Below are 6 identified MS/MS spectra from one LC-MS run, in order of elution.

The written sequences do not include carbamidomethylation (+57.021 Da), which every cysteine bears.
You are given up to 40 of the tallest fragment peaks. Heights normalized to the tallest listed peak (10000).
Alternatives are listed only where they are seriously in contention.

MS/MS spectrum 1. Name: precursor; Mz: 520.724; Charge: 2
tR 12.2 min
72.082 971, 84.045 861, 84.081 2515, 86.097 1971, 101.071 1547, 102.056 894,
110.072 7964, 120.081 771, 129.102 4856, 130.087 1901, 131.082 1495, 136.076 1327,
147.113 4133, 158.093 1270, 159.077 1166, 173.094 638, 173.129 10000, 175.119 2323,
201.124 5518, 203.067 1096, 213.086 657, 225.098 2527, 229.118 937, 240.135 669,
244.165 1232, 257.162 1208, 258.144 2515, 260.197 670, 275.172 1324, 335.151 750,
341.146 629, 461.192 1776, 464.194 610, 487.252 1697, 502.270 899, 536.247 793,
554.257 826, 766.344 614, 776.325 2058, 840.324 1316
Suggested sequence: TVAADCM(+15.99)EK
Probability: 0.90
Competing matches: none found
Calculated mass: 1039.4314 Da
Annotated peaks: a2 at 173.129; b2 at 201.124; y1-H2O at 129.102; y1 at 147.113; imm. K-NH3 at 84.081; y2-H2O at 258.144; y7-CH4SO at 776.325; y1-NH3 at 130.087; y8-H2O(2+) at 461.192; y7 at 840.324; a3 at 244.165; imm. V at 72.082; imm. E at 102.056; imm. E-H2O at 84.045

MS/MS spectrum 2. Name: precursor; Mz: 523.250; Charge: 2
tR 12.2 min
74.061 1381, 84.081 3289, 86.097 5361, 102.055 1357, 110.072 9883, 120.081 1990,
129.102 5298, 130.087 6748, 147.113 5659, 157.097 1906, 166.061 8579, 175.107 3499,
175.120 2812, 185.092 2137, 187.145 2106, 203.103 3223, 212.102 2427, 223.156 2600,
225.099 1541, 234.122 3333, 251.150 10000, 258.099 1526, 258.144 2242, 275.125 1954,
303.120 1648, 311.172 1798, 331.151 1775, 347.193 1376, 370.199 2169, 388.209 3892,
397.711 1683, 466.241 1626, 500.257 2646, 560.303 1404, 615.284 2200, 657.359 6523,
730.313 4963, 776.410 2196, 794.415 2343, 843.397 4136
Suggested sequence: TTLDDSHTR
Probability: 0.99
Competing matches: none found
Calculated mass: 1044.4836 Da
Annotated peaks: imm. H at 110.072; imm. L/I at 86.097; y6 at 730.313; y7 at 843.397; a2 at 175.107; b2 at 203.103; y1 at 175.120; y4 at 500.257; y5 at 615.284; b2-H2O at 185.092; a1 at 74.061

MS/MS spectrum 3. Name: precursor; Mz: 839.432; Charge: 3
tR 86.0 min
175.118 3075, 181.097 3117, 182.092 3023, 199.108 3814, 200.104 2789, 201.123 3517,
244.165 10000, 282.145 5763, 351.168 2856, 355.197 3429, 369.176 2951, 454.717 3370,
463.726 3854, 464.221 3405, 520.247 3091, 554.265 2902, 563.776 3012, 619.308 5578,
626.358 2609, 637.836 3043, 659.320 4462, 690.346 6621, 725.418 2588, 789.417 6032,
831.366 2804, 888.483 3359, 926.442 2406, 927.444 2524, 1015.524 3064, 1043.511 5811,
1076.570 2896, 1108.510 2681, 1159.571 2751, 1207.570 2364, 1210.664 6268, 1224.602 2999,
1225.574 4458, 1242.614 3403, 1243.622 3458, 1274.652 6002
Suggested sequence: QAPPPHTEPSTVPTTSVVAVM(+15.99)EPK
Probability: 0.90
Competing matches: none found
Calculated mass: 2515.2628 Da
Annotated peaks: y2 at 244.165; y6 at 690.346; y12-CH4SO at 1210.664; y7 at 789.417; y12 at 1274.652; y5 at 619.308; b12-NH3 at 1225.574; int. PT at 199.108; int. TV at 201.123; b12+i at 1243.622; y3-H2O at 355.197; b12 at 1242.614; y8 at 888.483; int. PT-H2O at 181.097; y4 at 520.247; y12(2+) at 637.836; b2-H2O at 182.092; b12-H2O at 1224.602; y10 at 1076.570; b2 at 200.104; y7-CH4SO at 725.418

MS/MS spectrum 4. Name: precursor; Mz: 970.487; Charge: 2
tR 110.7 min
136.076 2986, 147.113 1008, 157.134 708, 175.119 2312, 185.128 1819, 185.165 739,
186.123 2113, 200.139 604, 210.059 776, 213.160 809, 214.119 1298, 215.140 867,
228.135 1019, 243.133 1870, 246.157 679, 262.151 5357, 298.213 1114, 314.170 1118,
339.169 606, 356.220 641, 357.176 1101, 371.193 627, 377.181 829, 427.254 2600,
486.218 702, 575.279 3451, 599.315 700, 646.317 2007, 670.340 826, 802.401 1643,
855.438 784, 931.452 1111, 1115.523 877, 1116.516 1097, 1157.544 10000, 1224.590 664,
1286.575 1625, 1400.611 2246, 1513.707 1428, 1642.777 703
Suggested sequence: LAIELNEPEEGVAPTDSR
Probability: 0.99
Competing matches: none found
Calculated mass: 1938.9535 Da
Annotated peaks: y11 at 1157.544; y2 at 262.151; y5 at 575.279; b4 at 427.254; y1 at 175.119; y13 at 1400.611; y6 at 646.317; int. IE at 243.133; b2 at 185.128; y8 at 802.401; y12 at 1286.575; y14 at 1513.707; int. AIE at 314.170; b3 at 298.213; y9 at 931.452; int. ELN at 357.176; int. LN at 228.135; int. IE-CO at 215.140; y3 at 377.181; a2 at 157.134; y15 at 1642.777; int. ELNE at 486.218; int. IEL at 356.220; int. ELN-H2O at 339.169; int. LN-CO at 200.139

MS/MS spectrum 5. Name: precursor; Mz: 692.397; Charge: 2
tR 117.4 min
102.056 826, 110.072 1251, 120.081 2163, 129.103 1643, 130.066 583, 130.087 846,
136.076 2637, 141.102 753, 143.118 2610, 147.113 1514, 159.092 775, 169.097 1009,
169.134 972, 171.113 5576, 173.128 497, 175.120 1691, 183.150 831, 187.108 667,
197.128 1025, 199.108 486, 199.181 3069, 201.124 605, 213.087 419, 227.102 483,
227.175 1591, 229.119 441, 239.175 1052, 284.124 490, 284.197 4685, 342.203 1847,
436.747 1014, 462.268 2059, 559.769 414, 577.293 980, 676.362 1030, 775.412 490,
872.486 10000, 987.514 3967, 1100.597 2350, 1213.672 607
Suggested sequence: AVIIDPVVDTVSR
Probability: 0.99
Competing matches: none found
Calculated mass: 1382.7769 Da
Annotated peaks: y8 at 872.486; b2 at 171.113; b3 at 284.197; y9 at 987.514; int. II-CO at 199.181; a2 at 143.118; y10 at 1100.597; y4 at 462.268; int. IID at 342.203; y1 at 175.120; int. II at 227.175; y6 at 676.362; int. PV at 197.128; y8(2+) at 436.747; int. VS-H2O at 169.097; y5 at 577.293; int. PV-CO at 169.134; int. VS at 187.108; y11 at 1213.672; int. TV at 201.124; int. TV-CO at 173.128; int. ID at 229.119; int. DP at 213.087

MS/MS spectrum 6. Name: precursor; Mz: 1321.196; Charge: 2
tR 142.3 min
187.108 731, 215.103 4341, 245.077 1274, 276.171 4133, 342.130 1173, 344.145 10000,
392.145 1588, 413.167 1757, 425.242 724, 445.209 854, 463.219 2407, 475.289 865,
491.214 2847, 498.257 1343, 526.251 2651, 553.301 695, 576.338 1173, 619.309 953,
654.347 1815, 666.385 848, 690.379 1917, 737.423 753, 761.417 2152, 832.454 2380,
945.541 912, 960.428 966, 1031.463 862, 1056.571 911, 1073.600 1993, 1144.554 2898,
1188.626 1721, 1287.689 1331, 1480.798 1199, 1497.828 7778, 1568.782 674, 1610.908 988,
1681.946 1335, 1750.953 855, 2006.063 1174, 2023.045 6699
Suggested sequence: VDEFKPEDALPIVDQLAANTNTLK
Probability: 0.99
Competing matches: none found
Calculated mass: 2640.3647 Da
Annotated peaks: b3 at 344.145; y14 at 1497.828; b2 at 215.103; int. FK at 276.171; b10 at 1144.554; b4 at 491.214; int. PEDAL at 526.251; a4 at 463.219; y8 at 832.454; y7 at 761.417; y10 at 1073.600; y6 at 690.379; int. PEDA at 413.167; y11 at 1188.626; int. DEF at 392.145; y16 at 1681.946; y12 at 1287.689; int. DE at 245.077; y14-NH3 at 1480.798; y19-NH3 at 2006.063; int. PED at 342.130; y5 at 576.338; y15 at 1610.908; b8 at 960.428; b5 at 619.309; y9 at 945.541; y10-NH3 at 1056.571; y4 at 475.289; b9 at 1031.463; int. PIVDQL at 666.385; a2 at 187.108; int. PIVD at 425.242; int. PIVDQ at 553.301; b14 at 1568.782

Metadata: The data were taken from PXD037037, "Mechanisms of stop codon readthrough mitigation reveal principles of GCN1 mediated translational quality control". The study covers Caenorhabditis elegans and Homo sapiens. Proteins were proteolysed with trypsin. Setup: Q Exactive HF, HCD.